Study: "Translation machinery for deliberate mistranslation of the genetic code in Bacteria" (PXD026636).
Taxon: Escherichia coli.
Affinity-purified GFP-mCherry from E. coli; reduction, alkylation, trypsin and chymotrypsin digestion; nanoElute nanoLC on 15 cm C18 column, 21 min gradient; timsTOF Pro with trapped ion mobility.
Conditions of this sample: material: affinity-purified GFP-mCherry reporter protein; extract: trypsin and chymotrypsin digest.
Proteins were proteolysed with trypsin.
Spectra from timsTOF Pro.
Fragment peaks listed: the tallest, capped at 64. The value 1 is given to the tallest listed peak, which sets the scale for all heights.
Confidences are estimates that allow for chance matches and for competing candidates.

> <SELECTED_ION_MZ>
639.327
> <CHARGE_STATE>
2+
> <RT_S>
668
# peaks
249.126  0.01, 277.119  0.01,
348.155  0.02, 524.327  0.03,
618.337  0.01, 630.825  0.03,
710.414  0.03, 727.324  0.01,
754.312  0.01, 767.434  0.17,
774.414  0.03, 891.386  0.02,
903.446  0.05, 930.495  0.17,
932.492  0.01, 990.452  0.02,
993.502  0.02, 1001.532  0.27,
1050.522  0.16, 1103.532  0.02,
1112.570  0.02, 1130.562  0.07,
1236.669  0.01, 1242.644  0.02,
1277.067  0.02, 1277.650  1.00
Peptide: FEAYGWHVIR - secure, 99%
Chemical formula: C62H84N16O14; Monoisotopic mass: 1276.6353 Da; Explained intensity: 83%; From protein: Transketolase 1 (tktA, P27302); Taxon: Escherichia coli; Observed mass: 1276.639 Da
What each peak is:
524.33: y4
710.41: y5 +W
767.43: y6 +G
930.50: y7 +Y
1001.53: y8 +A
1130.56: y9 +E
277.12: b2 +FE
348.16: b3 +A
754.31: b6 +YGW
891.39: b7 +H
990.45: b8 +V
1103.53: b9 +I
1112.57: y9-H2O
249.13: a2
1277.65: parent